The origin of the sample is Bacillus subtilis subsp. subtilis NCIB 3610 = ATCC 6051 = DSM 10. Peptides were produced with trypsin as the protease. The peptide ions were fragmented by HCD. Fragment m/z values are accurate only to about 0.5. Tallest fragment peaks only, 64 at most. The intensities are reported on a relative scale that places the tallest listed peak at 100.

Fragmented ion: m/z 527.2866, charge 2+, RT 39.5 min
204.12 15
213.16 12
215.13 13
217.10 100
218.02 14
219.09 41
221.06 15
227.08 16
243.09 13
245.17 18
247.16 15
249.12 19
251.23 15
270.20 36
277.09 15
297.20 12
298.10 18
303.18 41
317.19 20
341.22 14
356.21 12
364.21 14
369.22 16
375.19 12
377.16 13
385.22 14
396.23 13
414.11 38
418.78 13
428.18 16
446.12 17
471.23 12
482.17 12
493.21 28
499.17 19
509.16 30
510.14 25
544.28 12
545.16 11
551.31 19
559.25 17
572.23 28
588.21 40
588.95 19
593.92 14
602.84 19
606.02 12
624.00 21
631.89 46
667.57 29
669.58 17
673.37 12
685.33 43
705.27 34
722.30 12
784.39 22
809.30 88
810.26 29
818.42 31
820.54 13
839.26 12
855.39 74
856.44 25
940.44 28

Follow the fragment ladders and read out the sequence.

Converting the precursor at m/z 527.2866 (2+) to neutral mass gives 1052.559 Da.

y ions: C-terminus first, starting mass water plus a proton (19.018):
y2 204.12: +185.10 = maybe A + N, or G + K/Q; order not shown
y3 317.19: +113.07 = L/I
y4 446.12: +128.93 = E
y5 559.25: +113.13 = L/I
y6 722.30: +163.05 = Y
y7 809.30: +87.00 = S
y8 940.44: +131.14 = M
The whole peptide (MH+) lies 113.13 above the last y ion, matching L/I

Putting the steps together: LMSYLEL{185.10}. This is not a full sequence. Each L may be isoleucine.

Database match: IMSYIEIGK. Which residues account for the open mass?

185.10: GK, 185.116 by calculation
Calculated mass 1052.558 Da; observed 1052.559 Da.

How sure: 99%
Marked peaks: 204.12 is y2; 217.10 is a2; 227.08 is b2-H2O; 245.17 is b2; 317.19 is y3; 446.12 is y4; 559.25 is y5; 722.30 is y6; 809.30 is y7; 810.26 is y7 13C; 940.44 is y8